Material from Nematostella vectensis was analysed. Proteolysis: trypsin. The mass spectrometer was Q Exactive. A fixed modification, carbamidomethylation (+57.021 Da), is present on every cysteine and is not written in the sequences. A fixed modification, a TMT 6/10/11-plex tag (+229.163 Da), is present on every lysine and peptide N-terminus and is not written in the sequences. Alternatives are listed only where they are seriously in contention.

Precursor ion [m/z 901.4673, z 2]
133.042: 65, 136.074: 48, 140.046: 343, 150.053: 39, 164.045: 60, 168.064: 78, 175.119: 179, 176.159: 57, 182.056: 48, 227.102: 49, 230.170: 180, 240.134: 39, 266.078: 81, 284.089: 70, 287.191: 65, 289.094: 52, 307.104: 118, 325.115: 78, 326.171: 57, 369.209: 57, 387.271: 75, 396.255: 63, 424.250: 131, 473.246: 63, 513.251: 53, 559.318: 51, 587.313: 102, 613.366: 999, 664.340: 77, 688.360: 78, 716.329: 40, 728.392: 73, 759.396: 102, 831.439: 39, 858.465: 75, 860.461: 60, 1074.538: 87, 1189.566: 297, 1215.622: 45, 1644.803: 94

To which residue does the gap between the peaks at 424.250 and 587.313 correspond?
gap=163.063; residue=tyrosine (Y); residue mass=163.063

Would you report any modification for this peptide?
No, none.

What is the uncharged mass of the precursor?
M = (m/z − 1.00728) × 2 = 1800.920 Da.

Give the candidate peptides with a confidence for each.
GHYTAVTDDPEVIR
Chance of being right: 99%

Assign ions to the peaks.
175.12: y1 | 387.27: y3 | 613.37: y5 | 728.39: y6 | 1215.62: y11 | 287.19: b1 | 424.25: b2 | 587.31: b3 | 688.36: b4 | 759.40: b5 | 858.47: b6 | 1074.54: b8 | 1189.57: b9 | 396.26: a2 | 559.32: a3 | 227.10: int. PE | 326.17: int. PEV | 136.07: imm. Y | 230.17: whole tag

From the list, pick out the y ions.
y1, y3, y5, y6 and y11.

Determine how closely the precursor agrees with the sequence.
Expected m/z 901.4677; deviation -0.5 ppm.

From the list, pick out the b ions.
b1, b2, b3, b4, b5, b6, b8 and b9.